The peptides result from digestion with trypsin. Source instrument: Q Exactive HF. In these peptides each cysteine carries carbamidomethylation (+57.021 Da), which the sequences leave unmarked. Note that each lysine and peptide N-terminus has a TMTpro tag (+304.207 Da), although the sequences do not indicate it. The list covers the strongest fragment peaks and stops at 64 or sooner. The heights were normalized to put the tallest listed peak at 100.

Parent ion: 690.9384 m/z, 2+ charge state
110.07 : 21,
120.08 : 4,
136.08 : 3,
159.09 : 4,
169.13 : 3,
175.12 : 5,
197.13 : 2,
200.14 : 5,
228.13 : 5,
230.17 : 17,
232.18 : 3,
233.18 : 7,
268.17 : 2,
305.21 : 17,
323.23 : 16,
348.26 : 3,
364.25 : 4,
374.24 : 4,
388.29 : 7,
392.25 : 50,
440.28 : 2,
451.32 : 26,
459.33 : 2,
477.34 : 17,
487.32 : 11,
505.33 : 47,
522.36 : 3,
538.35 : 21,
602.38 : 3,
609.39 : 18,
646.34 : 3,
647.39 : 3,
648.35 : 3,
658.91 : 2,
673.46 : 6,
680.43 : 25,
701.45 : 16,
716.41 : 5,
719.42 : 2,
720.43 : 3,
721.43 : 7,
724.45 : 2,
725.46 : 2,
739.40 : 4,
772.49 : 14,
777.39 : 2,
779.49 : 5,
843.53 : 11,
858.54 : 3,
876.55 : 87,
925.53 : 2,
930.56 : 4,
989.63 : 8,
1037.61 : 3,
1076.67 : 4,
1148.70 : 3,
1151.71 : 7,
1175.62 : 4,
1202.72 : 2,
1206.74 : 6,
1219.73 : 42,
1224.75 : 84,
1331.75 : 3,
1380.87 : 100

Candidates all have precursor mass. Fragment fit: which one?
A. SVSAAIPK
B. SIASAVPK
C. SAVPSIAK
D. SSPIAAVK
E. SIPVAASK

Option E.

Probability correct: 0.99
Annotation: internal-PV-CO 169.13; internal-PV 197.13; internal-PVA 268.17; intact tag 305.21; a(1) 364.25; b(1) 392.25; y(1) 451.32; a(2) 477.34; b(2)-H2O 487.32; b(2) 505.33; y(2) 538.35; b(3) 602.38; y(3) 609.39; a(4) 673.46; y(4) 680.43; b(4) 701.45; b(5) 772.49; y(5) 779.49; b(6) 843.53; y(6)-H2O 858.54; y(6) 876.55; b(7) 930.56; y(7) 989.63; p 1380.87